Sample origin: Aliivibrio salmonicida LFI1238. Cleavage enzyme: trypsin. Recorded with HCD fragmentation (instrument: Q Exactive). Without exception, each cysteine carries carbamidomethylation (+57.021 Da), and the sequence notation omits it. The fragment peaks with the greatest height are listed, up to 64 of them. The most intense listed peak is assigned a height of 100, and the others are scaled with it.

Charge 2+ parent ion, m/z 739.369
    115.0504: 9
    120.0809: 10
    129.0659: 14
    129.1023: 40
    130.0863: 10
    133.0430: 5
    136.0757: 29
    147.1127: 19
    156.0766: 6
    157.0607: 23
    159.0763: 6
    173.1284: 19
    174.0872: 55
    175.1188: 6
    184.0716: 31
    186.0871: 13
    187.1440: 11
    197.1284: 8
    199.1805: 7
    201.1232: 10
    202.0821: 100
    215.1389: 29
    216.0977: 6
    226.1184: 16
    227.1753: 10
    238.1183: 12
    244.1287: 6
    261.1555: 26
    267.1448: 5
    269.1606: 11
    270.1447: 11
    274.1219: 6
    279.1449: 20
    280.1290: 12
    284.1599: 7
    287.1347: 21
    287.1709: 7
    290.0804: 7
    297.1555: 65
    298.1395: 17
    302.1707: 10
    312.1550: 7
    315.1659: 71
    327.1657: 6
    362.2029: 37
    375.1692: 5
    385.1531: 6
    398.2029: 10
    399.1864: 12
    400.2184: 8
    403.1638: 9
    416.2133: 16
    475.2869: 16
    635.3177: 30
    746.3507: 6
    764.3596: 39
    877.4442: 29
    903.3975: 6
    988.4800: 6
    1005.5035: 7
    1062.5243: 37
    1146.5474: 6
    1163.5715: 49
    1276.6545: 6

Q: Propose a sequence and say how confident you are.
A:
  NSITGQIECLTNK: very strong

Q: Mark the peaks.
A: 202.08 b2; 315.17 b3; 297.16 b3-H2O; 174.09 a2; 1163.57 y10; 129.10 y1-H2O; 764.36 y6; 1062.52 y9; 362.20 y3; 184.07 b2-H2O; 635.32 y5; 215.14 internal IT; 877.44 y7; 261.16 y2; 287.13 internal TGQ; 173.13 internal SI-CO; 147.11 y1; 298.14 b3-NH3; 416.21 b4; 475.29 y4; 186.09 internal GQ; 399.19 b4-NH3; 187.14 internal IT-CO; 201.12 internal SI; 302.17 internal SIT; 130.09 y1-NH3; 398.20 b4-H2O; 403.16 internal IEC; 400.22 internal ITGQ; 197.13 internal IT-H2O; 287.17 a3; 290.08 internal EC; 1005.50 y8; 284.16 internal SIT-H2O; 159.08 internal TG; 274.12 internal CL; 1146.55 y10-NH3; 244.13 y2-NH3; 988.48 y8-NH3; 746.35 y6-H2O; 216.10 internal TN; 1276.65 y11; 385.15 internal IEC-H2O; 375.17 internal CLT; 133.04 imm C(cam)

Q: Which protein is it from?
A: 2,3,4,5-tetrahydropyridine-2,6-dicarboxylate N-succinyltransferase (dapD, B6EGE4), residues 325 to 337.

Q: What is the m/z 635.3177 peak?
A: The ion at m/z 635.3177 is y5, corresponding to the last 5 residues (CLTNK), charge 1+.

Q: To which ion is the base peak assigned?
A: The peak at m/z 202.0821 is assigned to b2, which represents the first 2 residues (NS), charge 1+.

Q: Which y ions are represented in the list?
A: y1, y2, y3, y4, y5, y6, y7, y8, y9, y10 and y11.